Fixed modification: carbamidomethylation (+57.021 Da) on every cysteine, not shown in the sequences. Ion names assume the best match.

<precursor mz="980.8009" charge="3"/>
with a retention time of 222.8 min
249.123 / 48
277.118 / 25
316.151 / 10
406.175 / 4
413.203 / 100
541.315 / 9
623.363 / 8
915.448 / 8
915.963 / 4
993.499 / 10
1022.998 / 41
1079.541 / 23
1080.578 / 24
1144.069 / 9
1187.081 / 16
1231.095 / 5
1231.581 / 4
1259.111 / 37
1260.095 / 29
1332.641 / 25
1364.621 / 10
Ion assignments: y4 at 541.315 | y15^2 at 915.448 | y17^2 +SQ at 1022.998 | y18^2 +L at 1079.541 | y20^2 +SQ at 1187.081 | y22^2 +GS at 1259.111 | y23^2 +F at 1332.641 | b2 +EF at 277.118 | b3-H2O at 406.175 | a2 at 249.123
Best match: EFFGSSQLSQFMDQNNPLSEITHKR
Estimated probability: 90%
Modifications: none
Molecular formula: C128H194N36O42S
Intensity explained: 52%
Cleavages seen: 7 of 24
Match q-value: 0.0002
Taxon: Pseudomonas putida
Observed mass: 2939.381 Da
Residues whose order the peaks leave open: E1-F2, G4-S5, S6-Q7, S9-Q10, F11-I21, T22-R25

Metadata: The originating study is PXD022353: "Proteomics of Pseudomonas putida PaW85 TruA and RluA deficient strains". Sample species: Pseudomonas putida KT2440. Sample conditions: strain: PaW85 (KT2440 isogenic); material: whole cells; genotype: truA deletion; medium: M9 glucose + casamino acids; time: mid-log phase. Digestion was done with trypsin. The instrument used was LTQ Orbitrap XL.